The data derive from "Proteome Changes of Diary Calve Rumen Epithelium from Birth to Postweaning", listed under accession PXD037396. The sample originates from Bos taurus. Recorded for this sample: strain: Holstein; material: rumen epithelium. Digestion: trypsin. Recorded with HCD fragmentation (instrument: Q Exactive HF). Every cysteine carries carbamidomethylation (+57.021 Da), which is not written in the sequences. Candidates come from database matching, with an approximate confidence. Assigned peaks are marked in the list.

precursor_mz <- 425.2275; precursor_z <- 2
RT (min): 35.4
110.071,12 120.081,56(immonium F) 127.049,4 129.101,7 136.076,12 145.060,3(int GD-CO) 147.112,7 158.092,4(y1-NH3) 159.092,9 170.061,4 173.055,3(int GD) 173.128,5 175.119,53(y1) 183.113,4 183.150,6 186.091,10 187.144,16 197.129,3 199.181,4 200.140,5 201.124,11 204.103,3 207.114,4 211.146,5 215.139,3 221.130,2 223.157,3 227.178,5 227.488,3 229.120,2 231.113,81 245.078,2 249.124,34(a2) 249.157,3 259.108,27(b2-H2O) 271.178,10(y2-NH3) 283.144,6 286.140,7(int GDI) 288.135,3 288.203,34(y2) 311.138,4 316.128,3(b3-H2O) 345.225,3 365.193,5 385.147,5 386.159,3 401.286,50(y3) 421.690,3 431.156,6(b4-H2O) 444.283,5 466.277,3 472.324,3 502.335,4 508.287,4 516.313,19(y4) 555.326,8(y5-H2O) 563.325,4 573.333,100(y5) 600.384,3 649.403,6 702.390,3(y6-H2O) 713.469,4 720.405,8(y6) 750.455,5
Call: EFGDILR (99%)
Modified residues: none
Formula: C38H60N10O12
Precursor error: +1.4 ppm
Bond coverage: 6 of 6
Precursor neutral mass: 848.440 Da
Order not shown by the fragments: none